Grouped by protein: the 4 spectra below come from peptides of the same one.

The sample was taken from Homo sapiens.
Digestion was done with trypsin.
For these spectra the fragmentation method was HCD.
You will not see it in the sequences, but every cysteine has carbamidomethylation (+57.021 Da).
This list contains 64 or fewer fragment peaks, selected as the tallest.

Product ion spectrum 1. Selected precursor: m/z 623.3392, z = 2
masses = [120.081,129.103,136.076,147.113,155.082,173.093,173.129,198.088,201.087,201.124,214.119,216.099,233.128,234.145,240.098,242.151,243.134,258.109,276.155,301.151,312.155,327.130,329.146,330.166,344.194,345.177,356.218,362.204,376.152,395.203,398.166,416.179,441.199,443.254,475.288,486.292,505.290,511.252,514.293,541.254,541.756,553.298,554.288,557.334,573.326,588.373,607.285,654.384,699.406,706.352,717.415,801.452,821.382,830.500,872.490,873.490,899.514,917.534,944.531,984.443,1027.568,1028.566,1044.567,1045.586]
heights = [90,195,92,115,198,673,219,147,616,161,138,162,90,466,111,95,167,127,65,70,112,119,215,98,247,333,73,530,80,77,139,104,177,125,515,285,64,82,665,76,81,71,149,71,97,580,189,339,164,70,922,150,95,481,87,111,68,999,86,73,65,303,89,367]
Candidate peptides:
#1 AQ(+0.98)QSLELIQSK	very high, 99%
Fragment ions: {"y8": 917.534, "y6": 717.415, "a2": 173.093, "y9-H2O++": 514.293, "b2": 201.087, "y5": 588.373, "y3": 362.204, "y4": 475.288, "y7": 830.500, "y2": 234.145, "y9": 1045.586, "y3-NH3": 345.177, "y9-NH3": 1028.566, "y3-H2O": 344.194, "int(SL-CO)": 173.129, "b3": 329.146, "y1-H2O": 129.103, "int(LE)": 243.134, "y6-H2O": 699.406, "int(QS)": 216.099, "int(SL)": 201.124, "int(QS-H2O)": 198.088, "b4-H2O": 398.166, "int(Q(+0.98)Q)": 258.109, "int(SLEL)": 443.254, "y1": 147.113, "int(SLE-H2O)": 312.155, "b4": 416.179, "int(SLE)": 330.166, "int(IQ)": 242.151, "b5-H2O": 511.252, "int(LEL)": 356.218, "a3": 301.151, "y8-H2O": 899.514}

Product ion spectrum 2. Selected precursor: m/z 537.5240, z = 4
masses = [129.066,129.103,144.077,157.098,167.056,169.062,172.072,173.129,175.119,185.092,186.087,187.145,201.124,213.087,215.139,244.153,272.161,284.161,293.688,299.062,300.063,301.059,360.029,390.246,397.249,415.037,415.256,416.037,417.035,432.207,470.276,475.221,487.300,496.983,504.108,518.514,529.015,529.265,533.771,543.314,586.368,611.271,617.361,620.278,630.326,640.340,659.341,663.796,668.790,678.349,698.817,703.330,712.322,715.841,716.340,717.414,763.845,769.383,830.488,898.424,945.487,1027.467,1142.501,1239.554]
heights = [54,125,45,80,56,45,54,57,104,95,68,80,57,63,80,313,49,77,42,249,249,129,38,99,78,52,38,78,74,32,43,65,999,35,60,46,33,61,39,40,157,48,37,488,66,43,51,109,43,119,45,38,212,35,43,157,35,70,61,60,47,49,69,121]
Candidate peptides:
#1 NGSDDQDKKVETLMVPSKR	very high, 99%
Fragment ions: {"y4": 487.300, "y4++": 244.153, "y5": 586.368, "y6": 717.414, "y18+++": 678.349, "y1": 175.119, "y3": 390.246, "int(VPS)": 284.161, "y16+++": 630.326, "int(ETLM)": 475.221, "y7": 830.488, "b2": 172.072, "y17+++": 659.341, "a2": 144.077, "b13++ 13C": 716.340, "y4-NH3": 470.276, "y5++": 293.688, "b13++": 715.841}

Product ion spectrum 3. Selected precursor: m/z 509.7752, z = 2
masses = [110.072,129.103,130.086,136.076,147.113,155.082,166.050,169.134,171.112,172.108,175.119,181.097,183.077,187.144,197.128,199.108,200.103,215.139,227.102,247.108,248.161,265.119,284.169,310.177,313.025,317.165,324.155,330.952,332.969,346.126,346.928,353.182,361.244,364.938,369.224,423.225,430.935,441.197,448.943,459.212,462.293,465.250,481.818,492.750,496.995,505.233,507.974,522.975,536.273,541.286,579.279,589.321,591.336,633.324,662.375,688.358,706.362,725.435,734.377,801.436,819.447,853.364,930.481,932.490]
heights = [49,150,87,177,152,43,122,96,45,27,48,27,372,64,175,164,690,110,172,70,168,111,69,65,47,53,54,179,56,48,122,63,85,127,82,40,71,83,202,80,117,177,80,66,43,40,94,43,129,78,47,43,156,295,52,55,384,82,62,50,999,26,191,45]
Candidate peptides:
#1 AQLN(+0.98)ETLTK	very high, 99%
Fragment ions: {"y7": 819.447, "b2": 200.103, "y6": 706.362, "b2-NH3": 183.077, "y8-NH3": 930.481, "y8-H2O++": 465.250, "int(TL-H2O)": 197.128, "y2": 248.161, "y5": 591.336, "y1": 147.113, "y1-H2O": 129.103, "y4": 462.293, "int(TL)": 215.139, "y1-NH3": 130.086, "y3": 361.244, "int(LN(+0.98)ET)": 459.212, "int(TL-CO)": 187.144, "y6-H2O": 688.358, "y7-H2O": 801.436, "int(N(+0.98)ET)": 346.126, "a2": 172.108}

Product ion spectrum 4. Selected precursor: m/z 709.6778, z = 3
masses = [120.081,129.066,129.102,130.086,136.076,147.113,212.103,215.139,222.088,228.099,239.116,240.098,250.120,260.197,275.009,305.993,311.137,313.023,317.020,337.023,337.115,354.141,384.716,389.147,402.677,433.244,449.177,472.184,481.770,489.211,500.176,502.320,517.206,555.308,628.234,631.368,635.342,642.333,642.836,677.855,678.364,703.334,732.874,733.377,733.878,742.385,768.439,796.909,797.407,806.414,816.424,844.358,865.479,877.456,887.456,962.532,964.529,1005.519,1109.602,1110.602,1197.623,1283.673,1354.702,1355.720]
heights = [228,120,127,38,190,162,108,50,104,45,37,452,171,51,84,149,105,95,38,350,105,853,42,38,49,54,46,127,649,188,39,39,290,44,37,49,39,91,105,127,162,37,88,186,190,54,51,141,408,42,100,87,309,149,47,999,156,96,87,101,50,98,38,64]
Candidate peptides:
#1 (-17.03)-QQNYQQASSFPPHEELLK	very high, 99%
Fragment ions: {"y8": 962.532, "b3": 354.141, "y8++": 481.770, "b2": 240.098, "y14-NH3++": 797.407, "y7": 865.479, "b4": 517.206, "imm F": 120.081, "y13-NH3++ 13C": 733.878, "imm Y": 136.076, "a4": 489.211, "y13-NH3++": 733.377, "y1": 147.113, "y14-H2O++": 796.909, "y1-H2O": 129.102, "y12++": 677.855, "a2": 212.103, "y11++ 13C": 642.836, "b3-NH3": 337.115, "b2-H2O": 222.088, "y9 13C": 1110.602, "y11": 1283.673, "y11++": 642.333, "y13-H2O++": 732.874, "y9": 1109.602, "b7": 844.358, "y7++": 433.244, "y2": 260.197, "y5": 631.368, "y9++": 555.308, "y6++": 384.716, "y4": 502.320, "b4-NH3": 500.176, "y12": 1354.702, "y1-NH3": 130.086, "b5-NH3": 628.234}

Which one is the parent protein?
Kinectin (KTN1, Q86UP2).

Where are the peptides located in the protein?
NGSDDQDKKVETLMVPSKR (172-190), QQNYQQASSFPPHEELLK (982-999), AQLNETLTK (1260-1268), AQQSLELIQSK (1286-1296).

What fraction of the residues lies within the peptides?
57 of its 1357 residues (4%).